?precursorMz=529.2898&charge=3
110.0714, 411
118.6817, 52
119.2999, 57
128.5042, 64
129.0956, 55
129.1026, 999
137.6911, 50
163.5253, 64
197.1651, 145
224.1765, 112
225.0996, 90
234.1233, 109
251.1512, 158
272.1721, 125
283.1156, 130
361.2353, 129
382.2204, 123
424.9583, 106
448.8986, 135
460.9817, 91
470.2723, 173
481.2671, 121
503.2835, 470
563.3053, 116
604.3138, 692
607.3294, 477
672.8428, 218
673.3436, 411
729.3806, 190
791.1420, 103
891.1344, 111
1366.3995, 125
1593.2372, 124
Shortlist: {"KLHSDLERHPTPR": "high"}
Modified residues: none | Calculated monoisotopic mass: 1584.8485 Da | Bonds covered: 8 of 12 | Species: Homo sapiens | Measured neutral mass: 1584.848 Da | Residues whose order the peaks leave open: S4-D5, L6-E7, P10-T11, P12-R13
Peak labels: y2 +PR at 272.1721, y4 +PT at 470.2723, y5 +H at 607.3294, y6(2+) +R at 382.2204, y8(2+) +LE at 503.2835, y10(2+) +SD at 604.3138, y11(2+) +H at 672.8428, y11(3+) at 448.8986, y12(2+) +L at 729.3806, b2-H2O at 224.1765, b3-H2O at 361.2353, b8-H2O(2+) at 481.2671, int HS at 225.0996, int LH at 251.1512, imm. H at 110.0714

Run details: Sample organism: Homo sapiens. Enzyme: trypsin. Fragmentation by HCD.